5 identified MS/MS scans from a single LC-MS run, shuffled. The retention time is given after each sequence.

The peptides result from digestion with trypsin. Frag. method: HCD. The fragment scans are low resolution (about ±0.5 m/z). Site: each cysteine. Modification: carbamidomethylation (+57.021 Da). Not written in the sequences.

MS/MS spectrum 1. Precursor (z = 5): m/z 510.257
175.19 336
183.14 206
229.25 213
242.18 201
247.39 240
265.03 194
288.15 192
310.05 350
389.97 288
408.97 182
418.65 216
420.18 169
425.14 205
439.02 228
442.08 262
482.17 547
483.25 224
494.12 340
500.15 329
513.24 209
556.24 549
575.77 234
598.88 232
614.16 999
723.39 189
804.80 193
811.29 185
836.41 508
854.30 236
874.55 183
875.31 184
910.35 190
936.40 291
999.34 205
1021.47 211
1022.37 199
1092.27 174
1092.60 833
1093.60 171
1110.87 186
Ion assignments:
y1: 175.19
y2: 288.15
y3: 425.14
y4: 482.17
y5++: 310.05
y7: 836.41
y7++: 418.65
y8: 999.34
y8++: 500.15
y10++: 614.16
b5: 513.24
b10++: 556.24
b2-H2O: 183.14
b8-NH3: 875.31
b9-H2O: 1021.47
b10-H2O: 1092.60
y4 13C: 483.25
b10-H2O 13C: 1093.60
Proposed peptide: EAAIQLHEFAPLVEYGCHGHLR (99%)
tR = 61.9 min

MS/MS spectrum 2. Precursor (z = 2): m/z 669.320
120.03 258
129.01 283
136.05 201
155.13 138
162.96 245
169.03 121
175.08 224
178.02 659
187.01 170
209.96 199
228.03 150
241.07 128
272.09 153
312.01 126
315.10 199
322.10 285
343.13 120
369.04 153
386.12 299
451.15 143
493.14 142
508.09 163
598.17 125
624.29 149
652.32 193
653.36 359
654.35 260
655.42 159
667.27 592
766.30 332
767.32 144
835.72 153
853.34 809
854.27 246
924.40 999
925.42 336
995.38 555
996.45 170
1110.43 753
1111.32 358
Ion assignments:
y1: 175.08
y2: 322.10
y3: 451.15
y5: 667.27
y6: 766.30
y7: 853.34
y8: 924.40
y9: 995.38
y10: 1110.43
b2: 129.01
b3: 228.03
b4: 343.13
b3-H2O: 209.96
b8-H2O: 653.36
a4: 315.10
a5: 386.12
imm F: 120.03
y6 13C: 767.32
y7 13C: 854.27
y8 13C: 925.42
y9 13C: 996.45
y10 13C: 1111.32
Proposed peptide: AGVDAASVSEEFR (99%)
tR = 45.6 min

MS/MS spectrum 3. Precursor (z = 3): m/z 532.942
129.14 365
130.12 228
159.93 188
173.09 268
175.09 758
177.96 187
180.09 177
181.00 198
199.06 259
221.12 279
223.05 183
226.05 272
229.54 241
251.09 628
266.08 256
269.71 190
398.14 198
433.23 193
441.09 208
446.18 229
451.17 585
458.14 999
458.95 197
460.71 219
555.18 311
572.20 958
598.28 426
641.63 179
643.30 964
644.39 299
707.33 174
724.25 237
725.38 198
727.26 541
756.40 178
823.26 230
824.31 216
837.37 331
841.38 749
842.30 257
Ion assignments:
y1: 175.09
y3++: 181.00
y4: 458.14
y4++: 229.54
y5: 572.20
y6: 643.30
y7: 756.40
b2: 251.09
b4: 451.17
b4++: 226.05
b5: 598.28
b6: 727.26
b7: 841.38
y5-NH3: 555.18
b4-H2O: 433.23
a2: 223.05
y4 13C: 458.95
y6 13C: 644.39
b7 13C: 842.30
Proposed peptide: HLTVFENLANPADR (99%)
tR = 54.1 min

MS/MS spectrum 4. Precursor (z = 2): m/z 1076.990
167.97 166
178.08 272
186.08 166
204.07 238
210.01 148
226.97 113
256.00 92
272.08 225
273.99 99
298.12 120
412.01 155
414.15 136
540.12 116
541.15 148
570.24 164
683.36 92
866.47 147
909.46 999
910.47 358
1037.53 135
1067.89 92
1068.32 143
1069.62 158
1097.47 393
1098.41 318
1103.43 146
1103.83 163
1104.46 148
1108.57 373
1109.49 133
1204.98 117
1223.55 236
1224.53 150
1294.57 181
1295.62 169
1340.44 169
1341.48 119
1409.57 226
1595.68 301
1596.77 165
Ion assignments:
y2: 272.08
y4: 414.15
y6: 570.24
y7: 683.36
y9: 909.46
y10: 1037.53
y11: 1108.57
y12: 1223.55
y13: 1294.57
y14: 1409.57
y16: 1595.68
b13: 1341.48
b2-NH3: 226.97
b4-NH3: 412.01
b5-H2O: 540.12
b5-NH3: 541.15
prec-H2O++: 1067.89
y9 13C: 910.47
y11 13C: 1109.49
y12 13C: 1224.53
y13 13C: 1295.62
y16 13C: 1596.77
Proposed peptide: QDGQEGEDADAQPELGVAAPR (99%)
tR = 41.1 min

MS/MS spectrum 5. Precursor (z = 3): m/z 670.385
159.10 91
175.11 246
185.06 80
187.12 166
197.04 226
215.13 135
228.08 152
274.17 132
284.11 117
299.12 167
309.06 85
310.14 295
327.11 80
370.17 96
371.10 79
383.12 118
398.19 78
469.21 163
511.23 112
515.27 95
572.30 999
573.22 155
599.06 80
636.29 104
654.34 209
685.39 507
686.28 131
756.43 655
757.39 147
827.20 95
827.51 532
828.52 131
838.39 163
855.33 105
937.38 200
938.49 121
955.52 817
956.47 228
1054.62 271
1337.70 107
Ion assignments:
y1: 175.11
y2: 274.17
y5: 572.30
y6: 685.39
y7: 756.43
y8: 827.51
y13: 1337.70
b2: 215.13
y3-H2O++: 185.06
b2-H2O: 197.04
b3-H2O: 310.14
b9-H2O: 838.39
b10-H2O++: 469.21
a2: 187.12
y4 or a6: 515.27
y9 or b10: 955.52
y10 or b11: 1054.62
y5 13C: 573.22
y6 13C: 686.28
y7 13C: 757.39
y8 13C: 828.52
Proposed peptide: ITLAGSEPSVVQAALGQLVR (99%)
tR = 86.7 min